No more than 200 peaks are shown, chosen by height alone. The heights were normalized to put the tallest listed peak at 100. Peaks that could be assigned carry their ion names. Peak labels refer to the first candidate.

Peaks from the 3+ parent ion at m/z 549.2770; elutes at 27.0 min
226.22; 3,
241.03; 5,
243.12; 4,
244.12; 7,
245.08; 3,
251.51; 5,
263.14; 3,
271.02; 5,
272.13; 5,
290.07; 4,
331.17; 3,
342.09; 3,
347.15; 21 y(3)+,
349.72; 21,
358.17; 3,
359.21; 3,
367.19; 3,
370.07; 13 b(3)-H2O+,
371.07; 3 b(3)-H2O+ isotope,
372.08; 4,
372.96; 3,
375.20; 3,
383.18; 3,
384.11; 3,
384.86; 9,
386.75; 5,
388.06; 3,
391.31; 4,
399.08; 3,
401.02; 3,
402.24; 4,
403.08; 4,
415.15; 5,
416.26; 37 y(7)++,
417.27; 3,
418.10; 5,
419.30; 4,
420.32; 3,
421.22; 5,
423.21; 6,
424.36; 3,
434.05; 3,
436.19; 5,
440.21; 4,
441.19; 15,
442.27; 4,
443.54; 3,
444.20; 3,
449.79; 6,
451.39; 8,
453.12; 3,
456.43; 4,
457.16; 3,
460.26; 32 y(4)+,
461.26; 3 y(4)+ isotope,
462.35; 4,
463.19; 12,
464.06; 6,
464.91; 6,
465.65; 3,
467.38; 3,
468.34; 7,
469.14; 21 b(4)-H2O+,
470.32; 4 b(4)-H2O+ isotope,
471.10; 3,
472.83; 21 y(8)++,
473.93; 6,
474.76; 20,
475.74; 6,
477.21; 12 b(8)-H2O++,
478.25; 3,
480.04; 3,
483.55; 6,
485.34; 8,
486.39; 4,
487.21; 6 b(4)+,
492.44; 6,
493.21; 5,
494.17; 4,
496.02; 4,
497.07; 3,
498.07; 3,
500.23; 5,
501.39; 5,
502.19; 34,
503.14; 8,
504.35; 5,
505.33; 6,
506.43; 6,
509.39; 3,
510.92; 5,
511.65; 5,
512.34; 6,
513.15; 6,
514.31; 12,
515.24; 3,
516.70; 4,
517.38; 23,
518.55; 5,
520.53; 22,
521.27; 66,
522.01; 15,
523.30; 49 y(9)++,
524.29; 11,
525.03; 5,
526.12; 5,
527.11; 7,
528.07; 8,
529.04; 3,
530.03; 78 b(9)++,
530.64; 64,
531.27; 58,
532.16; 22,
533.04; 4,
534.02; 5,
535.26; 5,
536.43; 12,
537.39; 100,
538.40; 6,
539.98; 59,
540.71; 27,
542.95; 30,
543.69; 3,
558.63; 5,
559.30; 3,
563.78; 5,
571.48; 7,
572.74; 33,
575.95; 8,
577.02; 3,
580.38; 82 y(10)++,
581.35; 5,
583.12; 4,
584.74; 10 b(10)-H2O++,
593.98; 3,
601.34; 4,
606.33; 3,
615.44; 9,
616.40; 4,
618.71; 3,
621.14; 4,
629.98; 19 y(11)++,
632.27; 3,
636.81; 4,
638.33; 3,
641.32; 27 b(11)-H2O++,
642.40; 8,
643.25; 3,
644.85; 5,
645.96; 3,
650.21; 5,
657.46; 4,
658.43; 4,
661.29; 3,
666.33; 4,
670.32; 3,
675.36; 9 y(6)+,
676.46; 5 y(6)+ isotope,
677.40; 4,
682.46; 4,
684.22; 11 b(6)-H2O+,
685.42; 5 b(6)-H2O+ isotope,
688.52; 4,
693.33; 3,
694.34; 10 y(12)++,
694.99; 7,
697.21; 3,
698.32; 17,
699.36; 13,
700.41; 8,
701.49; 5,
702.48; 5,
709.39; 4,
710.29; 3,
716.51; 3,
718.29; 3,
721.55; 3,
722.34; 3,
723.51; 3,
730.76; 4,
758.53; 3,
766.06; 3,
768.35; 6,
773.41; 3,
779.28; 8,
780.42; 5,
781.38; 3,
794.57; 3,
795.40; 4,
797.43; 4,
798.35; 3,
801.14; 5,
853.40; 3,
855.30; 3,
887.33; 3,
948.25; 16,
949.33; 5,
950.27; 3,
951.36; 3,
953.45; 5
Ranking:
#1 EEEVNTLRSQLGDR - confident
PTMs: none
Calculated mass: 1644.8067 Da
Precursor error: +1.5 ppm
Backbone bonds with an ion: 10 of 13
Observed mass: 1644.809 Da
Cleavage: one end was not made by the enzyme

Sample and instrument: Sample conditions: run type: standard; material: synthetic tryptic peptide pool. Fragmentation was carried out by CID, with Orbitrap Fusion ETD as the instrument. Low-resolution MS/MS; allow 0.5 m/z on fragment masses. These are synthetic peptides, not a digest.